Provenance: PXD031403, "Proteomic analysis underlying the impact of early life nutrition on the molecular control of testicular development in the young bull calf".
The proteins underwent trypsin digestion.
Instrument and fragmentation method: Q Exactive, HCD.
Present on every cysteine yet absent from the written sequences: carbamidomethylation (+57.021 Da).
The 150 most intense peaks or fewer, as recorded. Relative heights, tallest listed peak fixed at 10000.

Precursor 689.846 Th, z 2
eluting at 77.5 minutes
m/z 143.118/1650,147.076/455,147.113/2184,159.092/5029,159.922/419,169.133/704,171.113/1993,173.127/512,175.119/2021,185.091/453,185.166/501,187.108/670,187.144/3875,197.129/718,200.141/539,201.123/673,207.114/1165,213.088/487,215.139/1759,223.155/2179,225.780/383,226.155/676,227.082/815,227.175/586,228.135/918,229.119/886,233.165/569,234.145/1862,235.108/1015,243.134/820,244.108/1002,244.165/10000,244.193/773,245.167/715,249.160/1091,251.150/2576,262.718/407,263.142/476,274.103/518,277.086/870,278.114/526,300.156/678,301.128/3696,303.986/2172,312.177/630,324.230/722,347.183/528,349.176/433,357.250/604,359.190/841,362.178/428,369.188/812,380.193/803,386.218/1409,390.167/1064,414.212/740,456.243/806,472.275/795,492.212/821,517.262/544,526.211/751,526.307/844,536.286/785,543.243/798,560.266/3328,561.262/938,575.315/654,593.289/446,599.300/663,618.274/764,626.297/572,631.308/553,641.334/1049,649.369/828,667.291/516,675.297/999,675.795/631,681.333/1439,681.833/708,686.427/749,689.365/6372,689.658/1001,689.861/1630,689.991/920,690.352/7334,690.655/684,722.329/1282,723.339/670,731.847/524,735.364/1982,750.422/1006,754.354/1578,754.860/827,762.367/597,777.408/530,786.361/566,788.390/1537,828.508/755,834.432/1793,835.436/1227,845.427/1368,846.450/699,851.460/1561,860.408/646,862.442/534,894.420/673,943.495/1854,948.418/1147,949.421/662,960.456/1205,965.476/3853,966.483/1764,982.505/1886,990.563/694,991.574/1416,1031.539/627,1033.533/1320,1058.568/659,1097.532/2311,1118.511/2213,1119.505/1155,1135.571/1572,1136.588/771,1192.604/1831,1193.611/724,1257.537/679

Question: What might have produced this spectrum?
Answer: WGGIMVYNVDPK, very high

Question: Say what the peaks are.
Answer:
  244.165 y(2)
  159.092 Imm-W
  965.476 y(8)
  301.128 b(3)
  1118.511 b(10)-NH3
  147.113 y(1)
  735.364 y(6)
  1192.604 y(11)
  834.432 y(7)
  966.483 y(8) 13C
  1135.571 y(10)
  681.333 precursor-NH3 2+
  386.218 a(4)
  835.436 y(7) 13C
  1119.505 b(10)-NH3 13C
  244.108 b(2)
  228.135 internal GGI
  359.190 y(3)
  414.212 b(4)
  1193.611 y(11) 13C
  245.167 y(2) 13C
  681.833 precursor-NH3 2+ 13C
  226.155 y(2)-H2O